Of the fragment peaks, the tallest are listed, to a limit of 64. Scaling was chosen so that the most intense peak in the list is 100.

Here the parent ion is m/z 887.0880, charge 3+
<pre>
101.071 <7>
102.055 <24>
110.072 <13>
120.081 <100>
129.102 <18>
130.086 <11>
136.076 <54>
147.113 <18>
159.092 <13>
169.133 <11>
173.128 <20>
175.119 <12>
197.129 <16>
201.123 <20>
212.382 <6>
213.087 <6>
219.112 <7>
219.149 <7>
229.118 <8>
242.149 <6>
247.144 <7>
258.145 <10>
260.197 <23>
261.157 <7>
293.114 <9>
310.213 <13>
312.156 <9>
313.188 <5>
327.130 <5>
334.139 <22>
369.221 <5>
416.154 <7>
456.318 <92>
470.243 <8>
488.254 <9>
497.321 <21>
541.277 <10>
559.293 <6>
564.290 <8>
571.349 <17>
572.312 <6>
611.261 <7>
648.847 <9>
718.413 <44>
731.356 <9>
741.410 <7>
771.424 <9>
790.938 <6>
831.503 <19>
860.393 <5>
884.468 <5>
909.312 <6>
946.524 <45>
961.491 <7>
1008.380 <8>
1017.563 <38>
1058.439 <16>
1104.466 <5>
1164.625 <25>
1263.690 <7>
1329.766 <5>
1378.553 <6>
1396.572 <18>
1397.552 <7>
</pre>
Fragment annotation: y1 +K = 147.113 | y2 +I = 260.197 | y4 +PV = 456.318 | y5 +D = 571.349 | y6 +F = 718.413 | y7 +L = 831.503 | y8 +D = 946.524 | y9 +A = 1017.563 | y10 +F = 1164.625 | y11 +V = 1263.690 | b2 +TV = 201.123 | b3 +G = 258.145 | b5 +MV = 488.254 | b6 +A = 559.293 | y1-H2O = 129.102 | y1-NH3 = 130.086 | b5-H2O = 470.243 | b6-H2O = 541.277 | b13-H2O = 1378.553 | a2 = 173.128 | internal PV-CO = 169.133 | internal PV = 197.129 | internal DP = 213.087 | internal FA = 219.112 | internal VF-CO = 219.149 | internal EV = 229.118 | internal VF = 247.144 | internal YE = 293.114 | internal PVI = 310.213 | internal DPV = 312.156 | internal FAD = 334.139 | E immonium = 102.055 | F immonium = 120.081 | Y immonium = 136.076
Interpretation: TVGMVAGDEES[Formyl]YEVFADLFDPVIK (moderate, 80%); alternatively something unlisted (very low, 20%)
Measured neutral mass: 2658.242 Da

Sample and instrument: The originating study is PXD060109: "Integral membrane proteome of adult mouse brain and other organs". The sample comes from Mus musculus. Experimental condition: genotype: wild type; material: skeletal muscle; extract: integral membrane fraction (carbonate-extracted); time: adult. Peptides were generated by digestion with trypsin.